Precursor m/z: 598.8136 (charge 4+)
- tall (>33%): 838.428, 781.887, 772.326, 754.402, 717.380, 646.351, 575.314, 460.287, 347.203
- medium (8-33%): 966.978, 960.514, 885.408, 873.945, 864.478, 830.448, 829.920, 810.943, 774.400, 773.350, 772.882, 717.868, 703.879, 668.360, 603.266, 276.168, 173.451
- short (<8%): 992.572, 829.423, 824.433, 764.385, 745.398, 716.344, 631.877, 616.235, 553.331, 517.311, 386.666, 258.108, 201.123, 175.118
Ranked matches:
1. FKGALEQSVKDTEELAADLATR | 99%
Calculated mass: 2391.2282 Da; Error: -1.2 ppm; Explained intensity: 64%; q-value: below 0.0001; Species: [Clostridium] asparagiforme; Stretches of unproven order: F1-K2, G3-L5, Q7-V9, K10-E14, A20-T21
Fragment assignments: y1 at 175.118, EQ internal at 258.108, b2 at 276.168, y3 at 347.203, y4 at 460.287, b5 at 517.311, y5 at 575.314, b6 at 646.351, y7 at 717.380, b14-H2O++ at 772.882, b14++ at 781.887, b15-H2O++ at 829.423, b15-NH3++ at 829.920, b15++ at 838.428, b16++ at 873.945, b9 at 960.514, b18++ at 966.978
Probable co-eluting peptide: GVHFDTDLTADDLKELAEKFK, charge 4, m/z 598.81; its peaks: b7 at 772.326, y7 at 864.478, b8 at 885.408, y8 at 992.572

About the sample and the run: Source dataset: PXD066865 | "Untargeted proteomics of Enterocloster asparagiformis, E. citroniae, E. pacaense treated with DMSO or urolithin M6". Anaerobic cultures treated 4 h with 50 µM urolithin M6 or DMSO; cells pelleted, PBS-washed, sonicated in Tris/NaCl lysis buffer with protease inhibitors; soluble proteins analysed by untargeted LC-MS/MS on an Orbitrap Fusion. Sample details: material: cell lysate; treatment: vehicle (DMSO); time: 4 h. The digesting enzyme was trypsin. Instrument = Orbitrap Fusion.